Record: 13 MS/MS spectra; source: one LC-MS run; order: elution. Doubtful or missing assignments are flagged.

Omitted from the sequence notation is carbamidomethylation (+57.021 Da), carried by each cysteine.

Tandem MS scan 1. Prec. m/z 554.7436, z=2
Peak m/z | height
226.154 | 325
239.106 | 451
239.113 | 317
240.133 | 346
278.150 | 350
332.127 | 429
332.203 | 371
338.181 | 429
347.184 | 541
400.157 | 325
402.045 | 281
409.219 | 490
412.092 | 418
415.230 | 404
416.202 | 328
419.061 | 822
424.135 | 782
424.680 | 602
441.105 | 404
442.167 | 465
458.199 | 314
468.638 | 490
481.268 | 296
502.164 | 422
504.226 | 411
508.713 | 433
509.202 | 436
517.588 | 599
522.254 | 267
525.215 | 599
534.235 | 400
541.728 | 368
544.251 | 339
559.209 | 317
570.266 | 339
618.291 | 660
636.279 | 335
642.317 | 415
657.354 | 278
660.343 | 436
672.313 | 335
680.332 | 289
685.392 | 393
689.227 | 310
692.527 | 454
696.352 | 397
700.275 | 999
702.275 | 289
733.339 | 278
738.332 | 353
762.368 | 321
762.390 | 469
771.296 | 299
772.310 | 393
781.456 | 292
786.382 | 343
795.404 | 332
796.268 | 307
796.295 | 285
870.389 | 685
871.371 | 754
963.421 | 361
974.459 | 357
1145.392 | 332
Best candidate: THVAFDCMK
Match probability: 50%
Not ruled out: something unlisted [50%]
Fragment annotation: 239.11 b2; 278.15 y2; 338.18 b3; 409.22 b4; 504.23 y8++; 700.28 y5; 870.39 y7

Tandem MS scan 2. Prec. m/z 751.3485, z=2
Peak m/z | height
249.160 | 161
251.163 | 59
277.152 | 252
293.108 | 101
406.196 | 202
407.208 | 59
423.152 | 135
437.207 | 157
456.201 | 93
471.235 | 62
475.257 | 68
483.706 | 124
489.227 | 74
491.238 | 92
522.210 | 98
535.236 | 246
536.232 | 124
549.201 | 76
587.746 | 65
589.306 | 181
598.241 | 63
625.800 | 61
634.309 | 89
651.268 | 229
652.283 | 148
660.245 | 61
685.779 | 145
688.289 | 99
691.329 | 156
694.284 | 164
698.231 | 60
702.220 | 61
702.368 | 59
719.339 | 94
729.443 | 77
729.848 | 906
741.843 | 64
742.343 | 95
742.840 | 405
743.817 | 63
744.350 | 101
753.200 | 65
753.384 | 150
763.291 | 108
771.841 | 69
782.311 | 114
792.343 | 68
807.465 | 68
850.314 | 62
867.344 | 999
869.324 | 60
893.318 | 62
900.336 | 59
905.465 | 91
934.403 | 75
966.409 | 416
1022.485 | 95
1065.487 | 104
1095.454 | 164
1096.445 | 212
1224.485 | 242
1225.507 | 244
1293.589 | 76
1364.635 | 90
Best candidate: LYEEVSKCENTK as its M+2 isotope
Match probability: 75%
Not ruled out: something unlisted [25%]
Fragment annotation: 249.16 a2; 277.15 b2; 406.20 b3; 491.24 y4; 535.24 b4; 634.31 b5; 651.27 y5; 741.84 parent-NH3++; 742.34 parent-NH3++ M+1; 742.84 parent-NH3++ M+2

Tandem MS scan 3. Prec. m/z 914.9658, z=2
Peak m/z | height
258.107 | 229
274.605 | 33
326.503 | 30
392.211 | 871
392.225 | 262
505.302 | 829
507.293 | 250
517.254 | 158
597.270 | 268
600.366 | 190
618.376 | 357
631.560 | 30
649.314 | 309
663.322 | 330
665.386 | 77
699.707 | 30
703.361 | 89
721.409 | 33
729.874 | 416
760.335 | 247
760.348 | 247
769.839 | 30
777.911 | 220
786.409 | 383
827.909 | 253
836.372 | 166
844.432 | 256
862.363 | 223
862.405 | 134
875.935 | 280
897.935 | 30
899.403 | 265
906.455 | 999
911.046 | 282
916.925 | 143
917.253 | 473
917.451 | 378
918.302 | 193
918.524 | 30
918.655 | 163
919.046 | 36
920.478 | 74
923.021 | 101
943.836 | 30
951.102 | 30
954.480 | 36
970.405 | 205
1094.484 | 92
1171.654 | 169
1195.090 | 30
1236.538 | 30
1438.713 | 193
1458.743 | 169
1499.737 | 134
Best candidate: AADLSSNTHSQVLLTGSK
Match probability: 55%
Not ruled out: something unlisted [45%]
Fragment annotation: 258.11 b3; 392.21 y4; 597.27 b12-H2O++; 600.37 y6-H2O; 618.38 y6; 729.87 y14++; 760.35 b8; 777.91 y15-NH3++; 786.41 y15++; 906.46 parent-NH3++; 1094.48 b11-H2O; 1458.74 y14

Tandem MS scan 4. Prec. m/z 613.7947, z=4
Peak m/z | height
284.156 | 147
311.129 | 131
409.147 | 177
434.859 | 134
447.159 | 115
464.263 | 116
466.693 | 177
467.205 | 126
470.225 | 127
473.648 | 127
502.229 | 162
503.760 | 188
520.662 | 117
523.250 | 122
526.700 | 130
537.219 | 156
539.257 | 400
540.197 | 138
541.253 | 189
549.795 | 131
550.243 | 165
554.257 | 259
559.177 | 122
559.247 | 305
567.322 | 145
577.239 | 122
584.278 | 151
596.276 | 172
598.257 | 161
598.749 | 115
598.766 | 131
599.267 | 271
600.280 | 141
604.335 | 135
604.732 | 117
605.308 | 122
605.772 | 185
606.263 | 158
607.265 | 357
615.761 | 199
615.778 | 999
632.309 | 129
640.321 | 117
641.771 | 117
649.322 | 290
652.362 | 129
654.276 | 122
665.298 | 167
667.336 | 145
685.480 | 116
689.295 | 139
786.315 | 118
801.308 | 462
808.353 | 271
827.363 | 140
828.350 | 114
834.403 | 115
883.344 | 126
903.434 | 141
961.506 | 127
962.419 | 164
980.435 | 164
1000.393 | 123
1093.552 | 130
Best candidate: ESIHSIQGSIVSPHTAATN[-17.0265]GGYSR
Match probability: 40%
Not ruled out: something unlisted [60%]
Fragment annotation: 284.16 internal VSP; 470.23 b9++; 539.26 y5; 550.24 y11-H2O++; 554.26 b5; 559.25 y11++; 598.77 y12-H2O++; 599.27 y12-NH3++; 649.32 b6-H2O; 667.34 b6; 808.35 y8; 834.40 b8-H2O; 962.42 y10-H2O; 980.44 y10

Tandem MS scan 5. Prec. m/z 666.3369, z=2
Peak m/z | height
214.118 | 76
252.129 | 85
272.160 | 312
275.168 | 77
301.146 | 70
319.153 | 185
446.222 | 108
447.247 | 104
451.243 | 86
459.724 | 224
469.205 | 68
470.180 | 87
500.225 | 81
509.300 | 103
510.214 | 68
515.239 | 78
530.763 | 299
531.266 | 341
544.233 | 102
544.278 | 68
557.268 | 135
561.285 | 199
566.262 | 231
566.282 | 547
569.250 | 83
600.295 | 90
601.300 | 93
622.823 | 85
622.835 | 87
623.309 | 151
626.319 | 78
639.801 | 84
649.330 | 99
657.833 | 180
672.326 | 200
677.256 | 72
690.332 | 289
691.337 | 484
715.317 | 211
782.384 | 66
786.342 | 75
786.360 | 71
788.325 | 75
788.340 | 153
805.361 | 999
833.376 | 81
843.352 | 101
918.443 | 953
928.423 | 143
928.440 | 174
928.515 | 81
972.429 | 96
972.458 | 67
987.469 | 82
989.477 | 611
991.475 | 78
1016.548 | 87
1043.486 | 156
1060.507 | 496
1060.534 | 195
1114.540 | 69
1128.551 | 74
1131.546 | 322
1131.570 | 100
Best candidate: SLAAALDENKDGK
Match probability: 99%
Calculated monoisotopic mass: 1330.6729 Da
Fragment annotation: 214.12 internal AAA; 272.16 b3; 301.15 y3-H2O; 319.15 y3; 447.25 y4; 459.72 y8++; 509.30 b6-H2O; 530.76 y10++; 531.27 y10++ M+1; 544.28 y5-NH3; 557.27 y11-H2O++; 561.29 y5; 566.28 y11++; 622.82 y12++; 657.83 parent-NH3++; 672.33 y6-H2O; 690.33 y6; 788.34 y7-NH3; 805.36 y7; 918.44 y8; 972.46 y9-NH3; 989.48 y9; 1043.49 y10-NH3; 1060.53 y10; 1114.54 y11-NH3; 1128.55 b11; 1131.57 y11

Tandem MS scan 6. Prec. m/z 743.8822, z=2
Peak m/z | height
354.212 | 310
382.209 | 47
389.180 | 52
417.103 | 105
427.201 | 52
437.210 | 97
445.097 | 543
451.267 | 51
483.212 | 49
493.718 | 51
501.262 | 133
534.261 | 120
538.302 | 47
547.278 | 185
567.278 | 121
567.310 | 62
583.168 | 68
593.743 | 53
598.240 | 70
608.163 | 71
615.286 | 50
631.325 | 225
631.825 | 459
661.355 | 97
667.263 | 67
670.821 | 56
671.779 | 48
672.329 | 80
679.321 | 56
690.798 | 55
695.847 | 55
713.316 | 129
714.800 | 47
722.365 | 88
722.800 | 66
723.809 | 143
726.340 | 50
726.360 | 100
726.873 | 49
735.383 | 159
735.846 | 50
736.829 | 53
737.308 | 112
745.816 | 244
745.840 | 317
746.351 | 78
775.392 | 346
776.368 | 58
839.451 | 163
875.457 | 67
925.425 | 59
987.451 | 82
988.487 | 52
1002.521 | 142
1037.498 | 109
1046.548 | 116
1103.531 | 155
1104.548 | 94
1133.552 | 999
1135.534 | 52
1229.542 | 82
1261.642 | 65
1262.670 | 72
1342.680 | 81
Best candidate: PQKPSGGTSICGGLK
Match probability: 70%
Not ruled out: something unlisted [30%]
Fragment annotation: 354.21 b3; 451.27 b4; 534.26 y5; 538.30 b5; 567.28 y12++; 631.33 y13++; 670.82 b14++; 735.38 parent-NH3++; 1133.55 y12; 1261.64 y13

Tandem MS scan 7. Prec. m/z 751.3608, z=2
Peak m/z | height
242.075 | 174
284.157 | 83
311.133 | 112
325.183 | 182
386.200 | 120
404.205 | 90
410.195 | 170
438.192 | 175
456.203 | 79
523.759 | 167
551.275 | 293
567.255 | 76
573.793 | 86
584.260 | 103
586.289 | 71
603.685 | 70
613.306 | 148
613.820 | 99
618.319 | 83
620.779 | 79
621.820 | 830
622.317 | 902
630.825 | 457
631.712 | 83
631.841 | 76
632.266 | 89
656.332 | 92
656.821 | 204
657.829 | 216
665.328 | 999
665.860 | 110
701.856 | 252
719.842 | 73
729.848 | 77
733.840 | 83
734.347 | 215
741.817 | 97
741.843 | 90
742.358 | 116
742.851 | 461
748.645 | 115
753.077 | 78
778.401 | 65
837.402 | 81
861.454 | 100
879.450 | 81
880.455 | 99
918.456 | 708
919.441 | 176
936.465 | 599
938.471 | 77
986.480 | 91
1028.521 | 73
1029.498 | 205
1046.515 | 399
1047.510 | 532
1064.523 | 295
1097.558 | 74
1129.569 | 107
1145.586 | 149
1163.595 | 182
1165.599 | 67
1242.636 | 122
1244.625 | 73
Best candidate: GDSPVQGT[-18.0106]INFEQK
Match probability: 60%
Not ruled out: GDS[-18.0106]PVQGTINFEQK [5%]; something unlisted [35%]
The doubt is over which residue is modified.
Fragment annotation (top candidate): 242.08 b3-H2O; 284.16 internal SPV; 325.18 internal PVQ; 386.20 y3-H2O; 404.21 y3; 438.19 b5-H2O; 456.20 b5; 523.76 y9++; 551.28 y4; 584.26 b6; 613.31 y11-NH3++; 621.82 y11++; 622.32 y11++ M+1; 656.33 y12-H2O++; 656.82 y12-NH3++; 742.36 parent-H2O++; 742.85 parent-NH3++; 778.40 y6; 837.40 b9; 918.46 y8; 1029.50 y9-NH3; 1046.52 y9; 1145.59 y10; 1242.64 y11

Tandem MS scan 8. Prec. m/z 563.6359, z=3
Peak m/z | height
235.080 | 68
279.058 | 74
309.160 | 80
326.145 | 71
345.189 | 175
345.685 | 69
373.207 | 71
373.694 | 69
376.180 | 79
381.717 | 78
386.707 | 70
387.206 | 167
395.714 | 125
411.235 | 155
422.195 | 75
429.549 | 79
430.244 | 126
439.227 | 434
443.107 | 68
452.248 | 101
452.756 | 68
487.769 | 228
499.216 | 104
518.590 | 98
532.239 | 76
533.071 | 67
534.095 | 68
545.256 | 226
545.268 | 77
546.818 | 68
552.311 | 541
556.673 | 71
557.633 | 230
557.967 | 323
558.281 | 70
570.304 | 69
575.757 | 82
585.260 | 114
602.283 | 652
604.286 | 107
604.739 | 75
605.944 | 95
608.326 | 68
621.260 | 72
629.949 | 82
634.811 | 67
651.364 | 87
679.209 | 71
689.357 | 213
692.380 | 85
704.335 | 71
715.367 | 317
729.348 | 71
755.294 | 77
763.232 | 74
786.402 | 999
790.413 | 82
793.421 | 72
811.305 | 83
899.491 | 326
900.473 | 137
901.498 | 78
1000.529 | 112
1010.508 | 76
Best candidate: QS[-18.0106]GAIIHTIALGPSADR
Match probability: 75%
Not ruled out: something unlisted [25%]
Fragment annotation: 326.15 b4; 345.19 b7++; 386.71 b8-H2O++; 387.21 b8-NH3++; 395.71 b8++; 411.24 a5; 422.20 b5-NH3; 439.23 b5; 452.25 b9++; 487.77 b10++; 545.27 y5; 552.31 b6; 557.63 parent-H2O+++; 557.97 parent-NH3+++; 585.26 y6-NH3; 602.28 y6; 689.36 b7; 715.37 y7; 786.40 y8; 790.41 b8; 899.49 y9; 1000.53 y10

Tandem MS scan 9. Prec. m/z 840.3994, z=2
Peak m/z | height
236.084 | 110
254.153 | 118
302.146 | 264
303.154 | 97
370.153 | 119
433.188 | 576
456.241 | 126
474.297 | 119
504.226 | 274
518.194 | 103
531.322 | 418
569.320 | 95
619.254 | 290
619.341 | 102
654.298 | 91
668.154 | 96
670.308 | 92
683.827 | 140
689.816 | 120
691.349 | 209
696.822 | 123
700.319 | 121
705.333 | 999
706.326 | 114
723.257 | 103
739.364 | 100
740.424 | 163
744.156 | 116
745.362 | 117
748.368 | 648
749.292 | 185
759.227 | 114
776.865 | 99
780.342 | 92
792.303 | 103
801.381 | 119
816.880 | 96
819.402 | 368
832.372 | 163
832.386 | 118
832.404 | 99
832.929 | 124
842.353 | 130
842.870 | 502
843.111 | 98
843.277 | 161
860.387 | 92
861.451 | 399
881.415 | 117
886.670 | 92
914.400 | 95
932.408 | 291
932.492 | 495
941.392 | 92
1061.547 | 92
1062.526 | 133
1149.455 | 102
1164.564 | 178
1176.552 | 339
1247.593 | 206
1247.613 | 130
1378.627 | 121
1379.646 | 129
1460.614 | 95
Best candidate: [+26.0157]-KM[+15.9949]MADEALGCGLVSR
Match probability: 65%
Not ruled out: something unlisted [35%]
Fragment annotation: 302.15 b2; 433.19 b3; 474.30 y4; 504.23 b4; 531.32 y5; 619.25 b5; 689.82 y13++; 691.35 y6; 748.37 y7; 861.45 y8; 914.40 b8-H2O; 932.41 b8; 932.49 y9; 1149.46 b10; 1176.55 y11; 1247.59 y12; 1378.63 y13

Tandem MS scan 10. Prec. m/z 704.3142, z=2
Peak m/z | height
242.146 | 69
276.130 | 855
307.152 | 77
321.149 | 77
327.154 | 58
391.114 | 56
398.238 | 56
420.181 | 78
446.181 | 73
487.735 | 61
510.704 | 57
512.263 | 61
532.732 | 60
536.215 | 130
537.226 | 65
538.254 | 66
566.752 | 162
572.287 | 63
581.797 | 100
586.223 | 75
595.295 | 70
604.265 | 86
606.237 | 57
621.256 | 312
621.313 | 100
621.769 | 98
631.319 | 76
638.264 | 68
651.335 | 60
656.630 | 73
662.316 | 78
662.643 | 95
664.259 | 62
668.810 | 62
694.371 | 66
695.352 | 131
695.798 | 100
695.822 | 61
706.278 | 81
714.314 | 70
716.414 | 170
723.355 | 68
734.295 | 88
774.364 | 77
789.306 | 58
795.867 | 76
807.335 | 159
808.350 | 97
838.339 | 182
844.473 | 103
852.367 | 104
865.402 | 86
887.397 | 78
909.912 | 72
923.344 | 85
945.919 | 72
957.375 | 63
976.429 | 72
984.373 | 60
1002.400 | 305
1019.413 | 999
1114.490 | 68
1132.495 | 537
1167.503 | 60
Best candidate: FQLPDWHTNSY
Match probability: 65%
Not ruled out: something unlisted [35%]
Fragment annotation: 242.15 internal QL; 276.13 b2; 566.75 y9++; 621.26 y5; 621.77 y10-H2O++; 695.80 parent-NH3++; 807.34 y6; 1019.41 y8; 1114.49 y9-H2O; 1132.50 y9

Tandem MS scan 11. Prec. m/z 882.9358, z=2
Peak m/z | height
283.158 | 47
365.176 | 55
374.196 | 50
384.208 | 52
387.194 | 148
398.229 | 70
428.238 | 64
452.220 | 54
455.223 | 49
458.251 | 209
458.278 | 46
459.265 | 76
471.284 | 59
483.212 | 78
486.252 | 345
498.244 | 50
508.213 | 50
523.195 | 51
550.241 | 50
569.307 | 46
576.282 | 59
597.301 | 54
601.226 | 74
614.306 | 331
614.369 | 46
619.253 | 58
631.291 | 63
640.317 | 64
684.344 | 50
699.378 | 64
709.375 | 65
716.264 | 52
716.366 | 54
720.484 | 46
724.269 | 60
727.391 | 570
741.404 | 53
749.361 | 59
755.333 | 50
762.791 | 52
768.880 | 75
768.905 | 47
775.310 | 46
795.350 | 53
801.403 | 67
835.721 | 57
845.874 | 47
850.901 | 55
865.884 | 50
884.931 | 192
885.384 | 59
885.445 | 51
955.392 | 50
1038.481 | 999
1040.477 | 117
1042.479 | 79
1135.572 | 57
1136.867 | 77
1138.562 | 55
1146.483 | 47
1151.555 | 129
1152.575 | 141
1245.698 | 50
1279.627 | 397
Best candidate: DITGVQLPFYN[+0.9840]SQGPK
Match probability: 55%
Not ruled out: DITGVQLPFYNSQ[+0.9840]GPK [20%]; something unlisted [25%]
The doubt is over which residue is modified.
Fragment annotation (top candidate): 387.19 b4; 486.25 b5; 576.28 y10++; 614.31 b6; 631.29 y6; 640.32 y11++; 709.38 b7-H2O; 727.39 b7; 768.88 y14++; 1038.48 y9; 1151.56 y10; 1279.63 y11

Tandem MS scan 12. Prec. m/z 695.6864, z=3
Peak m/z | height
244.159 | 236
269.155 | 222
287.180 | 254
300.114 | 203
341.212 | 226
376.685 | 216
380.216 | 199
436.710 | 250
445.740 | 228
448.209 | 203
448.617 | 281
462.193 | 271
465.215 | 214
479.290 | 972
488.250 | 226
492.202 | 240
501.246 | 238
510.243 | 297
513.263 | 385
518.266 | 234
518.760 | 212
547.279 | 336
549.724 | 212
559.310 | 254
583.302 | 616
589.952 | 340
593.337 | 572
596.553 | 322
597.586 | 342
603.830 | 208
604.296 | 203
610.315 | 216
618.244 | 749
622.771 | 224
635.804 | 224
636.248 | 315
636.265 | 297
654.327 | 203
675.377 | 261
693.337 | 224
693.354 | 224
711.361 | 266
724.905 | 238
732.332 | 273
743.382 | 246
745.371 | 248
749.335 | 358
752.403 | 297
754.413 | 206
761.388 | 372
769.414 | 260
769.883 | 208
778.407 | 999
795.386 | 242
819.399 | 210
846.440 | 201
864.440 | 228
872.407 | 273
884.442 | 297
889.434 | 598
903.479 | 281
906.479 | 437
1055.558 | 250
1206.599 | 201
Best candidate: [-18.0106]-EPAPDSGLLGLFQGQNPLLH
Match probability: 40%
Not ruled out: something unlisted [60%]
Fragment annotation: 269.16 y2; 300.11 internal PDS; 341.21 internal GLLG; 479.29 y4; 492.20 b5; 518.76 y9-NH3++; 583.30 internal PDSGLL; 593.34 y5; 618.24 b7-H2O; 636.27 b7; 749.34 b8; 761.39 y7-NH3; 778.41 y7; 846.44 y16-NH3++; 889.43 y8-NH3; 903.48 y17++; 906.48 y8; 1206.60 y11-NH3

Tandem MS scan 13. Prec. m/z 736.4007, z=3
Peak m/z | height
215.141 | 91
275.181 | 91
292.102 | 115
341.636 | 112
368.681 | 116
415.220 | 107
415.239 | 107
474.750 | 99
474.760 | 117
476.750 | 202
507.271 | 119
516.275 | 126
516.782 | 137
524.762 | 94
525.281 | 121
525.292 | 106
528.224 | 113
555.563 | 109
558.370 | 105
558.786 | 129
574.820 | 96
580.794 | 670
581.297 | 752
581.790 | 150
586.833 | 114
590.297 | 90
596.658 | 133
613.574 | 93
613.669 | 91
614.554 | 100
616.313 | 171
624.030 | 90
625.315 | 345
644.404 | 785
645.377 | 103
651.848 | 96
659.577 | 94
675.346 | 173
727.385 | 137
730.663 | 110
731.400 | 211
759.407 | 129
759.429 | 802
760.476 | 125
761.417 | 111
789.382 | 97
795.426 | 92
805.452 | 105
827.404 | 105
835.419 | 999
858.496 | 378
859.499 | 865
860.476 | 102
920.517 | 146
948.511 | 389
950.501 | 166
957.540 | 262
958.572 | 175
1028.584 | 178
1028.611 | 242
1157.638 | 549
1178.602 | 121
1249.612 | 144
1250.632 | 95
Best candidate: VHAELADVLTEAVVDSVLAVR as its M+1 isotope
Match probability: 90%
Calculated monoisotopic mass: 2205.2005 Da
Fragment annotation: 368.68 b7++; 474.76 b9++; 516.28 b10-H2O++; 525.28 b10++; 580.79 b11-H2O++; 581.30 b11-H2O++ M+1; 616.31 b12-H2O++; 625.32 b12++; 644.40 y6; 759.43 y7; 835.42 b8; 858.50 y8; 859.50 y8 M+1; 920.52 a9; 948.51 b9; 1028.61 y10; 1157.64 y11; 1178.60 b11; 1249.61 b12

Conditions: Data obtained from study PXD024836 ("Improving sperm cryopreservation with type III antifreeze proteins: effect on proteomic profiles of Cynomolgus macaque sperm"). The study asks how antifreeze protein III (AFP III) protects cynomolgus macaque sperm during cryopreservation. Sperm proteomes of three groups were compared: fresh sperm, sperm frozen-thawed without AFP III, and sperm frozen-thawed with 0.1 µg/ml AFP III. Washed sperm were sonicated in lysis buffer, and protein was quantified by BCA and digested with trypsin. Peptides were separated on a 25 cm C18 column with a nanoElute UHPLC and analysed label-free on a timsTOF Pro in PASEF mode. The sample: organism: Macaca fascicularis; material: sperm. Digestion was done with trypsin. Instrument of acquisition: timsTOF Pro.